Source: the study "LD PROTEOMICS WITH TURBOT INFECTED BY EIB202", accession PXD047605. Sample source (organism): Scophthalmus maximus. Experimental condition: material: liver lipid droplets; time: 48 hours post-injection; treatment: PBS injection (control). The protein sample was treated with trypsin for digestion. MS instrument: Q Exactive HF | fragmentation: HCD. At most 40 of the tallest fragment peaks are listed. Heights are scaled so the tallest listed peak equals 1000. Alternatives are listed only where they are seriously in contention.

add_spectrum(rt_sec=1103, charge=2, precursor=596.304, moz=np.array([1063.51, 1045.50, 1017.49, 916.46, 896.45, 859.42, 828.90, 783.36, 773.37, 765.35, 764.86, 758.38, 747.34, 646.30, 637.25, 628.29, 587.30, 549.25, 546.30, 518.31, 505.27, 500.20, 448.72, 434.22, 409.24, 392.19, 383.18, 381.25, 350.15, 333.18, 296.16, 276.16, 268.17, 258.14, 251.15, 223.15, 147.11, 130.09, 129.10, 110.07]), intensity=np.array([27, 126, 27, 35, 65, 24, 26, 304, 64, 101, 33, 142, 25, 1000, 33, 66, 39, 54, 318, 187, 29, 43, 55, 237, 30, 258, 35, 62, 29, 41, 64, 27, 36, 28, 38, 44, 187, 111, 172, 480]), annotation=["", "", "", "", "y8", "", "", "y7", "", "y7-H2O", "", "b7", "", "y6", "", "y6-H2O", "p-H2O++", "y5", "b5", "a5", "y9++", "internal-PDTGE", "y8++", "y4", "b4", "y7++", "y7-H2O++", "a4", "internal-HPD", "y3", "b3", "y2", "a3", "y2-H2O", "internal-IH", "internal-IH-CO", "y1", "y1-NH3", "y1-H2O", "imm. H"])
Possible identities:
  [Gln->pyro-Glu]-QAIIHPDTGEK | 99%
Calculated monoisotopic mass: 1190.5932 Da; Bonds covered: 9 of 10